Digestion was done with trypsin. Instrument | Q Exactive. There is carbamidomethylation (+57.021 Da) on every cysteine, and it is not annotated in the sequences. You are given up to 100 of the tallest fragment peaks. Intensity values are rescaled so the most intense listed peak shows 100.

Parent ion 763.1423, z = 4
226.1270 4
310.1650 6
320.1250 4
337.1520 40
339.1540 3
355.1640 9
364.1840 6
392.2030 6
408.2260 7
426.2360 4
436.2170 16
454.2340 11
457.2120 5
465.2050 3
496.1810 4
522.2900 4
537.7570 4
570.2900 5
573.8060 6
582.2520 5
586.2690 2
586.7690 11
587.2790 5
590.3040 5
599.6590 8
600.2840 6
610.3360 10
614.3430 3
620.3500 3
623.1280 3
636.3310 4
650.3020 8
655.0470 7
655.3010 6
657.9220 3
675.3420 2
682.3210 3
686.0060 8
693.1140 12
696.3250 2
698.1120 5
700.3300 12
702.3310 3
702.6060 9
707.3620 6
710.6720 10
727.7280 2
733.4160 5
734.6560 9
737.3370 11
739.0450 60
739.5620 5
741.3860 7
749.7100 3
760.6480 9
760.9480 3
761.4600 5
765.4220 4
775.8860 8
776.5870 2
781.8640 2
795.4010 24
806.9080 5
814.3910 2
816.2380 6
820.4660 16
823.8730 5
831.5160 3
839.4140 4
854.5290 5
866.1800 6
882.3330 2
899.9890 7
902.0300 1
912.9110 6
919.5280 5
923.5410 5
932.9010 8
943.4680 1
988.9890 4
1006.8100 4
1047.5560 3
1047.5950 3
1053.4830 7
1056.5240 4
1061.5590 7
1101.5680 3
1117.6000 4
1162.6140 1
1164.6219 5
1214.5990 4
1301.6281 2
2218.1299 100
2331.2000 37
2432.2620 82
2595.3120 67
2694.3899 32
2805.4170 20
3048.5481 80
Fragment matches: 2218.13 y19 | 2432.26 y21 | 3048.55 prec | 2595.31 y22 | 337.15 b3-18 | 2331.20 y20 | 2694.39 y23 | 2805.42 y24-17 | 436.22 b4-18 | 820.47 y7 | 700.33 b6-18 | 454.23 b4 | 710.67 b18^3+ | 355.16 b3 | 919.53 y8 | 733.42 y6 | 426.24 a4 | 1056.52 b18-18^2+ | 1047.60 y9 | 620.35 y5 | 675.34 y17^3+ | 814.39 b7-17 | 1162.61 y10
Shortlist:
1. EPQVYTLPPSREEMTKN(deam)QVSLTCLVK at M+1 (80%)